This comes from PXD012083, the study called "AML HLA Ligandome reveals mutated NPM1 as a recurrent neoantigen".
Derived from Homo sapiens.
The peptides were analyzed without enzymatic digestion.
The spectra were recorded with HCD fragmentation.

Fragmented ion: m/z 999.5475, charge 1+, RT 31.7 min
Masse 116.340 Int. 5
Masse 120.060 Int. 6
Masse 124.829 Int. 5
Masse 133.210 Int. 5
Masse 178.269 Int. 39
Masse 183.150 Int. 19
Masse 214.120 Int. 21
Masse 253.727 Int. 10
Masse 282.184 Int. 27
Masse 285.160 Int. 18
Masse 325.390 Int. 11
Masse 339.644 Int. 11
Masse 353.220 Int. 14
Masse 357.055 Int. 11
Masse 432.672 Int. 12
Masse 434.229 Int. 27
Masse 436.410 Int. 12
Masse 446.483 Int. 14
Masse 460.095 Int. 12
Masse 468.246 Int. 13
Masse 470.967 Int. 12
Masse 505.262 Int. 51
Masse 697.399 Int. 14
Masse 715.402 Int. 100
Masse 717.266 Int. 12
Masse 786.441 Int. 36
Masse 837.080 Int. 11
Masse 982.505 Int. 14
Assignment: NVAPIAGETK, probability 0.90
Formula: C43H74N12O15; Theoretical neutral mass: 998.5397 Da; Precursor error: +0.6 ppm; Intensity explained: 59%; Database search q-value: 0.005; Taxon: Homo sapiens; Measured neutral mass: 998.540 Da; Stretches of unproven order: N1-V2, P4-I5, G7-K10
Ions assigned: 715.402 [y7+] | 505.262 [y5+] | 786.441 [y8+] | 282.184 [internal API] | 434.229 [y4+] | 214.120 [b2+] | 285.160 [b3+] | 353.220 [internal APIA] | 697.399 [y7-H2O+] | 468.246 [internal PIAGE]